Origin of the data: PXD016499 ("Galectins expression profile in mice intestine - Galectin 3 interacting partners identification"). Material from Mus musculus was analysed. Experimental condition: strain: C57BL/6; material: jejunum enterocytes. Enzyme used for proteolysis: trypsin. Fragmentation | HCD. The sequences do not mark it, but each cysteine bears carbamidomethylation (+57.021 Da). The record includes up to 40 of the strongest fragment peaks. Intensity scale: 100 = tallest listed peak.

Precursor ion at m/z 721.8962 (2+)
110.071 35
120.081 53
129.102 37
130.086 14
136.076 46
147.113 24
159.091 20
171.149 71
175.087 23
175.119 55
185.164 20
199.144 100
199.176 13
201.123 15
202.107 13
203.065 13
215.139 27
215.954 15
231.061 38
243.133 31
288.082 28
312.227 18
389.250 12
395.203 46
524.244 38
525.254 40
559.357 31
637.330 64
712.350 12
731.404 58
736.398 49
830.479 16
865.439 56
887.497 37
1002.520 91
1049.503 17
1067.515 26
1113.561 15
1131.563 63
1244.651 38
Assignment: VVIEDGVGDAVLTR [0.99]
Chemical formula: C62H107N17O22; Monoisotopic mass: 1441.7777 Da; Protein: Complement C3 (C3, P01027); Taxon: Mus musculus; Observed mass: 1441.778 Da; Order not shown by the fragments: G8-D9, A10-V11, L12-T13
Peak labels:
- a2, 171.149
- y1, 175.119
- b2, 199.144
- LT internal, 215.139
- IE internal, 243.133
- b3, 312.227
- y3, 389.250
- y5, 559.357
- y7, 731.404
- y8, 830.479
- y9, 887.497
- y10, 1002.520
- y11-H2O, 1113.561
- y11, 1131.563
- y12, 1244.651